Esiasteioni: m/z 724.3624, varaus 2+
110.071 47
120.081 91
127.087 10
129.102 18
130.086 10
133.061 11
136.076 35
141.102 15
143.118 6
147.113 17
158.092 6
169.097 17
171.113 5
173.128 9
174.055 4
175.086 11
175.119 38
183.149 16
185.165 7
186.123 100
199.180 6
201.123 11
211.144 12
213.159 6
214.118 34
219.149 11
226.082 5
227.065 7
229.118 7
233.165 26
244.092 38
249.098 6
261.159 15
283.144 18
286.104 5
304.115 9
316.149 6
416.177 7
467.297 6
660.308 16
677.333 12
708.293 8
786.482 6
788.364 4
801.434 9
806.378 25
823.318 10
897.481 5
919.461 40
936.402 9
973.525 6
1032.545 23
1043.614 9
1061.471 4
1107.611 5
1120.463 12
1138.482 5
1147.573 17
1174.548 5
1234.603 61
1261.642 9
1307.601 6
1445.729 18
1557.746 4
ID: NVSDILEW(+31.99)NGIR
Confidence: 85%
Close rivals: none of these, 15%
Modifications: dioxidation on W8
Calculated monoisotopic mass: 1446.7103 Da
Bonds covered: 7 of 11
Order not fixed by the main ion series: N1-V2, W8-I11
Ions assigned:
m/z 175.119: y1
m/z 677.333: y5
m/z 806.378: y6
m/z 919.461: y7
m/z 1032.545: y8
m/z 1147.573: y9
m/z 1234.603: y10
m/z 214.118: b2
m/z 416.177: b4
m/z 158.092: y1-NH3
m/z 660.308: y5-NH3
m/z 788.364: y6-H2O
m/z 186.123: a2
m/z 316.149: internal SDI

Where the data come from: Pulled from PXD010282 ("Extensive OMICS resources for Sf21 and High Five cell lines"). Species listed for the study: Spodoptera frugiperda and Trichoplusia ni. Sample conditions: strain: Sf21; material: cells; extract: tryptic peptides, high pH reversed-phase prefractionated; method: MaxQuant Andromeda peak list, HCD FTMS. Proteolysis was carried out with trypsin. Note that fragments of known charge are reported as if singly charged.